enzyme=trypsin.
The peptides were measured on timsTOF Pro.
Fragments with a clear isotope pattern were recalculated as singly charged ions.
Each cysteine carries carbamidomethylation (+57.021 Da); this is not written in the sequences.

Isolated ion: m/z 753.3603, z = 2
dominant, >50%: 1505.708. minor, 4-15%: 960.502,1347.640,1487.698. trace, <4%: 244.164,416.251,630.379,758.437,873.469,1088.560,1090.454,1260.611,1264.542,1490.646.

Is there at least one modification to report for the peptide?
Yes. On the peptide: hydroxyisobutyrylation on K10.

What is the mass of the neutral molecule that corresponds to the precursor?
1504.706 Da, obtained as 2 × (m/z − 1.00728).

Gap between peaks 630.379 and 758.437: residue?
Taking the difference yields 128.058, in agreement with glutamine (Q), residue mass 128.059.

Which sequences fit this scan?
SASGDQSDQK(hib)TAPK, probability 90%

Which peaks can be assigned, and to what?
244.16: y2, 416.25: y4, 630.38: y5, 758.44: y6, 873.47: y7, 960.50: y8, 1088.56: y9, 1260.61: y11, 1347.64: y12, 1090.45: b10, 1505.71: p